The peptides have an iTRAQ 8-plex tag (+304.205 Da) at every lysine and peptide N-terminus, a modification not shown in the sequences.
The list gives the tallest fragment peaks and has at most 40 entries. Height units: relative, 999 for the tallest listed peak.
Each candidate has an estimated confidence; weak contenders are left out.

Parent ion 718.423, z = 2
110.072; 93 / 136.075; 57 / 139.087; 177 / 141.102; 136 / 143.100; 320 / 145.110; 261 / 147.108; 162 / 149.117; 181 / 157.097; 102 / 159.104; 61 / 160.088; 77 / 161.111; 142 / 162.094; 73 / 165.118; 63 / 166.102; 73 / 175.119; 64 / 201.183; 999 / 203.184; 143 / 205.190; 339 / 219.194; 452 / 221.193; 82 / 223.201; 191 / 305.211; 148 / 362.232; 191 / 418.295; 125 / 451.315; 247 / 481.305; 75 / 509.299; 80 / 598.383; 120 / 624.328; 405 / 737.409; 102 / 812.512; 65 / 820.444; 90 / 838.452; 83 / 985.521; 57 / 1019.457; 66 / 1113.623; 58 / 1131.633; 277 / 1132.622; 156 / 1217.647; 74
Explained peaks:
| m/z | ion |
|---|---|
| 451.315 | y1 +K |
| 598.383 | y2 +F |
| 812.512 | y4 +LT |
| 362.232 | b1 +G |
| 509.299 | b2 +F |
| 624.328 | b3 +D |
| 737.409 | b4 +L |
| 838.452 | b5 +T |
| 985.521 | b6 +F |
| 820.444 | b5-H2O |
| 481.305 | a2 |
| 305.211 | tag ion |
Candidate peptides: {"GFDLTFK": 0.99}
Modified residues: only the fixed ones | Molecular formula: C54[13C]14H106N14[15N]2O17 | Monoisotopic mass: 1434.8332 Da | Explained intensity: 25% | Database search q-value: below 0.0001 | Neutral mass: 1434.831 Da

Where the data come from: The biological material was derived from Acanthochromis polyacanthus. The sample: material: whole brain; time: juvenile, 5 weeks old; extract: protein, tryptic peptides, SCX fractionated; mixed channels: control and elevated CO2 (short-term, long-term, inter-generational) for sensitive and tolerant parental phenotypes. The digestion used trypsin. The mass spectrometer used for acquisition was Q Exactive HF.